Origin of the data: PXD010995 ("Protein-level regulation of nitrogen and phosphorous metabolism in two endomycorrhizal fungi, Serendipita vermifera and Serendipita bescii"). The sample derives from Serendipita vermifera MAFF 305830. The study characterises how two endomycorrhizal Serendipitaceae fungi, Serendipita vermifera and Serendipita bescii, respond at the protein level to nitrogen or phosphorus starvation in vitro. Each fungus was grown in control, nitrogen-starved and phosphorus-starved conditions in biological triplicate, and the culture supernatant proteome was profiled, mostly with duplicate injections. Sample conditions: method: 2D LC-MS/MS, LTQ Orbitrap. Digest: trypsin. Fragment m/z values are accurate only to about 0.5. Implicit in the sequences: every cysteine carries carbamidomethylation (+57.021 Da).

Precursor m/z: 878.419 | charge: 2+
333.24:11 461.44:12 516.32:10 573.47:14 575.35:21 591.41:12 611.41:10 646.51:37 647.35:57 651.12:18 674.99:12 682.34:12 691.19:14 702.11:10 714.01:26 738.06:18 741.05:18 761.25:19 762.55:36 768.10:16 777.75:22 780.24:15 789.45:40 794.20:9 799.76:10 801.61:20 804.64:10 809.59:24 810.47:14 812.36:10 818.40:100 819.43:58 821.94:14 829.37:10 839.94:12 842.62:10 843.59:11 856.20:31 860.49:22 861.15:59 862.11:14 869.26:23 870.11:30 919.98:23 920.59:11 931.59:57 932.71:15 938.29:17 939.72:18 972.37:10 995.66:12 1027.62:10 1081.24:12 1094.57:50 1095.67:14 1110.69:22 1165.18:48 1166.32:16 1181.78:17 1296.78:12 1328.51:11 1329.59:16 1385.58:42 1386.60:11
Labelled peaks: 333.24 y3 | 461.44 y5 | 575.35 y6 | 591.41 b6 | 646.51 y7 | 761.25 y8 | 818.40 y9 | 819.43 y9 isotope | 869.26 parent-H2O 2+ | 920.59 b9-H2O | 931.59 y10 | 932.71 y10 isotope | 995.66 b10 | 1094.57 y11 | 1095.67 y11 isotope | 1110.69 b11 | 1181.78 b12 | 1328.51 y13 | 1385.58 y14 | 1386.60 y14 isotope
Best hit: VDGVGYAYLGDANGATGR
Conf.: 99%
Competing matches: none close
Calculated mass: 1754.8224 Da | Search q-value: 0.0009 | From protein: DUF1793-domain-containing protein (M408DRAFT_281196, A0A0C2WZN4) | Protein positions: 73-90 | Observed mass: 1754.823 Da | Order taken from the database: V1-V4, G14-A15, T16-R18